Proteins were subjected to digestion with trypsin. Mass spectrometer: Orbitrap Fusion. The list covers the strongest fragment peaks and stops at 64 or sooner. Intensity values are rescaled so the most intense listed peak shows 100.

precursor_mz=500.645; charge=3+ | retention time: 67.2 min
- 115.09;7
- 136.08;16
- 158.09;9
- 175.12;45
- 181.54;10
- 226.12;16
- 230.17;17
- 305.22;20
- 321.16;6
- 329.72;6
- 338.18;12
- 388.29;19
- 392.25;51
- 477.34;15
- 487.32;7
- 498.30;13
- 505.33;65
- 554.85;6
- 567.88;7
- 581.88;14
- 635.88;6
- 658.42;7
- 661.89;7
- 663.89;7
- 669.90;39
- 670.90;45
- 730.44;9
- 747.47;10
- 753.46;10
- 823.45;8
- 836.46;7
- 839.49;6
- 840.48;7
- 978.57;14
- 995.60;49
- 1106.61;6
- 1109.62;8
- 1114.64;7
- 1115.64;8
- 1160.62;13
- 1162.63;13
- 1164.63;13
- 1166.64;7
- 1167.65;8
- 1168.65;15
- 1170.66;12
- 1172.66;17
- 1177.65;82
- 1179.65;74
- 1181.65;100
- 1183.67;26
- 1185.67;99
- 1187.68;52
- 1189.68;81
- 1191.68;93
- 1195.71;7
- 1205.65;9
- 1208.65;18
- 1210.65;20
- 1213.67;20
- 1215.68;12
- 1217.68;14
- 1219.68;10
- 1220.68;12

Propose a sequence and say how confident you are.
- [+304.2071]-SLPQK[+304.2071]YR	95%

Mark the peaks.
136.08 = Y immonium; 158.09 = y1-NH3; 175.12 = y1; 305.22 = whole tag; 321.16 = y2-NH3; 338.18 = y2; 392.25 = b1; 477.34 = a2; 487.32 = b2-H2O; 498.30 = y5 2+; 505.33 = b2; 554.85 = y6 2+; 581.88 = b5 2+; 658.42 = internal-PQK[+304.2071]; 730.44 = b4; 753.46 = y3-NH3; 978.57 = y5-NH3; 995.60 = y5

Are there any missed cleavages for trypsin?
Cleavage did not occur after K5; the total is 1.

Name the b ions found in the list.
b1, b2, b4 and b5.

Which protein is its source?
Alpha-ketoglutarate dehydrogenase component 4 (Kgd4, Q9CQX8), residues 78 to 84 (shared; other genes: 1).